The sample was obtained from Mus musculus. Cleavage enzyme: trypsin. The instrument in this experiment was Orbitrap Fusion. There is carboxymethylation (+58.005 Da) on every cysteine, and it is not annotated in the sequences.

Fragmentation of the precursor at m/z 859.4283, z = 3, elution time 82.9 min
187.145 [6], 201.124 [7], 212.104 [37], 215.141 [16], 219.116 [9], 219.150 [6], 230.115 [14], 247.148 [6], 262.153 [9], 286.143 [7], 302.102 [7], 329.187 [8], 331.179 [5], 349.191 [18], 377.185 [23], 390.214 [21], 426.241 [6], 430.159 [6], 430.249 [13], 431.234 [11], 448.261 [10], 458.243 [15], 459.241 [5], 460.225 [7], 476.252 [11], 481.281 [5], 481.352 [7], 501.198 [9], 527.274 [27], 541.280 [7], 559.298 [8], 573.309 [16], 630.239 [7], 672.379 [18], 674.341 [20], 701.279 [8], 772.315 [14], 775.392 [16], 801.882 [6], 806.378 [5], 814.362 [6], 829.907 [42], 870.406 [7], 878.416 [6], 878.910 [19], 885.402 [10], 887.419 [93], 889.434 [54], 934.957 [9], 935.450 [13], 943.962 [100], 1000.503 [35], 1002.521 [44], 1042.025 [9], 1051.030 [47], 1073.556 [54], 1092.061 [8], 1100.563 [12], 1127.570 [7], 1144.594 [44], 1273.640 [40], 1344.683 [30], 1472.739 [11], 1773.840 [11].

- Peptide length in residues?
  24 residues.

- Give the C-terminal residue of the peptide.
  R = arginine.

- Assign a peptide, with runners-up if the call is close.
  GTAFVTLLN[Deamidated]GEQAEAAINTFHQSR
Confidence: 0.99

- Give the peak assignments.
  943.962 [y17++] | 887.419 [y16++] | 1073.556 [y9] | 889.434 [y7] | 1051.030 [y19++] | 1002.521 [y8] | 1144.594 [y10] | 829.907 [y15++] | 1273.640 [y11] | 212.104 [b3-H2O] | 1000.503 [y18++] | 1344.683 [y12] | 527.274 [y4] | 377.185 [b4] | 390.214 [y3] | 674.341 [y5] | 878.910 [y16-NH3++] | 672.379 [b7-H2O] | 349.191 [a4] | 215.141 [internal-TL] | 775.392 [y6] | 458.243 [b5-H2O] | 230.115 [b3] | 935.450 [y17-NH3++] | 1100.563 [y20++] | 1773.840 [y16] | 1472.739 [y13] | 476.252 [b5] | 448.261 [a5] | 219.116 [internal-AF] | 262.153 [y2] | 1042.025 [y19-H2O++] | 934.957 [y17-H2O++] | 559.298 [b6-H2O] | 1092.061 [y20-NH3++] | 329.187 [internal-INT] | 286.143 [internal-LN[Deamidated]G] | 201.124 [internal-VT] | 302.102 [internal-N[Deamidated]GE] | 1127.570 [y10-NH3] | 878.416 [y16-H2O++] | 247.148 [internal-FV] | 430.159 [internal-N[Deamidated]GEQ] | 187.145 [internal-TL-CO] | 219.150 [internal-FV-CO]

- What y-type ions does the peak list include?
  y2, y3, y4, y5, y6, y7, y8, y9, y10, y11, y12, y13, y15, y16, y17, y18, y19 and y20.

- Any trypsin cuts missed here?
  Missed sites: 0.

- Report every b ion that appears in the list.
  b3, b4 and b5.